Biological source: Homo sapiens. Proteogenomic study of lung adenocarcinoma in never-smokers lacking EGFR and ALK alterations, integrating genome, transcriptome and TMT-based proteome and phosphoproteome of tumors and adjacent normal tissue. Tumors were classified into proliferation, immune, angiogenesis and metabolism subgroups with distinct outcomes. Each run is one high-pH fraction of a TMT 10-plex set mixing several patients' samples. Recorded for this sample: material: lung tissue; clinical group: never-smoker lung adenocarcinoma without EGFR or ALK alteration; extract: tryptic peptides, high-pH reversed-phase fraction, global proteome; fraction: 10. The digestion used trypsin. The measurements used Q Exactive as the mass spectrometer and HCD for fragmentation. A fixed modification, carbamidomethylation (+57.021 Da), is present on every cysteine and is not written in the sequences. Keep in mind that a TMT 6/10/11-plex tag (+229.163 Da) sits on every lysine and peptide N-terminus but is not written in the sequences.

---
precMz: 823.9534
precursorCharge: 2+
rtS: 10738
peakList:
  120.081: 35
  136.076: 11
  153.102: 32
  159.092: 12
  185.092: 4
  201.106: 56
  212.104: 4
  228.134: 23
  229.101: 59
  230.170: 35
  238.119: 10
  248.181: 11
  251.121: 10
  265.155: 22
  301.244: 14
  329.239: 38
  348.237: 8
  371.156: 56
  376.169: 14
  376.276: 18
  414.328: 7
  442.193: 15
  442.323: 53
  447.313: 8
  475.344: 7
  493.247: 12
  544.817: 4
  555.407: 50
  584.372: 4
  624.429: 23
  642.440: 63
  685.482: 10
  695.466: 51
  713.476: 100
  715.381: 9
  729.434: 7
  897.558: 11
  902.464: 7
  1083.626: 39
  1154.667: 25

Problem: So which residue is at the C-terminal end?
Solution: The residue is valine (V).

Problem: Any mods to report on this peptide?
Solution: No, there is none to report.

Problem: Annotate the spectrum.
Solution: y2 (265.16) | y4 (493.25) | b1 (329.24) | b2 (442.32) | b3 (555.41) | b4 (642.44) | b5 (713.48) | b7 (897.56) | b9 (1083.63) | b10 (1154.67) | b4-H2O (624.43) | b5-H2O (695.47) | a1 (301.24) | a2 (414.33) | a5 (685.48) | internal PS (185.09) | internal PM-CO (201.11) | internal PM (229.10) | internal PSAD (371.16) | internal PMF (376.17) | internal PSADA (442.19) | F immonium (120.08) | tag ion (230.17)

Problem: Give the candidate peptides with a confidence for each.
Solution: VIISAPSADAPMFV
ID confidence: secure, 99%

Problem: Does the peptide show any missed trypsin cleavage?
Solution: None.

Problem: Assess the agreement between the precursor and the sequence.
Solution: Theory gives m/z 823.9549; the error is then -1.8 ppm.

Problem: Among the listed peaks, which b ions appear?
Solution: b1, b2, b3, b4, b5, b7, b9 and b10.